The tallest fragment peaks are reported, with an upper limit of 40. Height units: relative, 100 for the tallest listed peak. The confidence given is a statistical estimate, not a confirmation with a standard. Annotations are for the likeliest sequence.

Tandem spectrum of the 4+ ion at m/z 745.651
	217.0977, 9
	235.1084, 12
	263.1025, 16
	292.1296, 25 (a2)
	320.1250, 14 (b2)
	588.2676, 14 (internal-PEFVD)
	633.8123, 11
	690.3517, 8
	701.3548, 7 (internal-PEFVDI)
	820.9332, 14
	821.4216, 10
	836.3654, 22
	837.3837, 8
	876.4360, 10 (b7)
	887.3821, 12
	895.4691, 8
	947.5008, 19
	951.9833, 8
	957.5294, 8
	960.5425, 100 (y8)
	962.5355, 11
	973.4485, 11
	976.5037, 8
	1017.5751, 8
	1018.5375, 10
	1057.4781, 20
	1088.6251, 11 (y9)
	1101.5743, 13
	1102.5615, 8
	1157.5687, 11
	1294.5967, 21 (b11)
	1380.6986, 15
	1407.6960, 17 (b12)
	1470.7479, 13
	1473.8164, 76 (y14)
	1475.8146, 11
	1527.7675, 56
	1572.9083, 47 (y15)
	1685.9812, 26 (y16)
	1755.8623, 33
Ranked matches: {"D(cam)FKDKANVDGFLVGGASLKPEFVDIIK": 0.10, "DFKD(cam)KANVDGFLVGGASLKPEFVDIIK": 0.10, "DFK(cam)DKANVDGFLVGGASLKPEFVDIIK": 0.05, "DFKDK(cam)ANVDGFLVGGASLKPEFVDIIK": 0.05, "other": 0.70}
Too few site-determining ions to place the modification firmly.
Precursor neutral mass: 2978.575 Da

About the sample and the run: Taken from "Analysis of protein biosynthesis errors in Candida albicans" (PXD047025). The analysed material came from Candida albicans. Recorded for this sample: strain: T0; genotype: wild type; material: cells; medium: YPD; time: exponential phase (OD 1.0-1.5). Digestion enzyme: trypsin. The instrument in this experiment was Q Exactive.